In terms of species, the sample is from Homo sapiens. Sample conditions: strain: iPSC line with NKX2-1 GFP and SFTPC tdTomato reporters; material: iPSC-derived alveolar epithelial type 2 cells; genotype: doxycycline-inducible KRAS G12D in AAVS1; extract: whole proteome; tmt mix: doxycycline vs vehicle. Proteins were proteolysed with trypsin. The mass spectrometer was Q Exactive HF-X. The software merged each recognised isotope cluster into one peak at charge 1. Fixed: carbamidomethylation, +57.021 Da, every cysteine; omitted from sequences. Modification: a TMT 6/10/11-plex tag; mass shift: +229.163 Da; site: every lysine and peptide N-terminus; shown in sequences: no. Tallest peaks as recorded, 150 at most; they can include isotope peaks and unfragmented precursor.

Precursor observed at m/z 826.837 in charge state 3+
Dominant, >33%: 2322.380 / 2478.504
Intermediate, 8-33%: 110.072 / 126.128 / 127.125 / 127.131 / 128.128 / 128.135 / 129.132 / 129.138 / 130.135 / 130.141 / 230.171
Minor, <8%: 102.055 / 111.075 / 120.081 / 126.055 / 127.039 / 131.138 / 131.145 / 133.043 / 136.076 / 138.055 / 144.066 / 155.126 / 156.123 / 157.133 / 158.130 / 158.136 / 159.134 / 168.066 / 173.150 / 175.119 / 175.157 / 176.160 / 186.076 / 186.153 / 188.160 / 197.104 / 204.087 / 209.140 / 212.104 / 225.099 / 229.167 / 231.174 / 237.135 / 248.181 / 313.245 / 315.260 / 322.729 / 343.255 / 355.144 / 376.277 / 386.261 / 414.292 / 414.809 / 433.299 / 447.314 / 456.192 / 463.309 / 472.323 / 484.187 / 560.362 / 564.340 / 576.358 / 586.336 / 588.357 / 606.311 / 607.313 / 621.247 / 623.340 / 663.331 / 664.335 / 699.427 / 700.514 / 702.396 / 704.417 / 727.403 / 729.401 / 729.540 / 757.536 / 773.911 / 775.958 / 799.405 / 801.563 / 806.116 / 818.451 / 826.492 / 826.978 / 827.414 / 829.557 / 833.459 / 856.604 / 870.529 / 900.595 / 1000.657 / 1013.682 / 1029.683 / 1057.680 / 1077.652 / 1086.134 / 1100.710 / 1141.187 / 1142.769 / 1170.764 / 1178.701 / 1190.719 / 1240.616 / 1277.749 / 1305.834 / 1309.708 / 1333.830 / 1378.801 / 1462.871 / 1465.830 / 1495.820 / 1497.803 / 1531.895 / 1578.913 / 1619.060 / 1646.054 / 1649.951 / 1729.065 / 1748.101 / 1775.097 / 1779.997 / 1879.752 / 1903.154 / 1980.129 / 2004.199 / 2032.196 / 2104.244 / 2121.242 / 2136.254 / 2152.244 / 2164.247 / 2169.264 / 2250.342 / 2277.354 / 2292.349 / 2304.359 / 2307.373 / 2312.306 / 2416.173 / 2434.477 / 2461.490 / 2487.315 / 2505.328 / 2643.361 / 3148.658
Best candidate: LKEAISTSKEQEAK (90%)
PTMs: only the fixed ones
Molecular formula: C98[13C]16H196N22[15N]4O33
Monoisotopic mass: 2477.4876 Da
Share of listed intensity explained: 65%
Bonds covered: 13 of 13
Protein's organism: Homo sapiens
Residues the ladder does not order: none
Interpreted peaks:
ion	m/z
immonium E	102.06
reporter ion	126.13
reporter ion	127.13
reporter ion	127.13
reporter ion	128.13
reporter ion	128.14
reporter ion	129.13
reporter ion	129.14
reporter ion	130.14
reporter ion	130.14
reporter ion	131.14
reporter ion	131.15
whole tag	230.17
whole tag isotope	231.17
a1	315.26
b1	343.26
y1	376.28
y2	447.31
y3	576.36
b2	700.51
y4	704.42
a3	801.56
b3	829.56
y5	833.46
b4	900.60
b5	1013.68
b6	1100.71
y6	1190.72
y7	1277.75
y8	1378.80
y9	1465.83
y10	1578.91
b9	1646.05
y11	1649.95
b10	1775.10
b11	1903.15
a12	2004.20
b12	2032.20
y13	2136.25
precursor	2478.50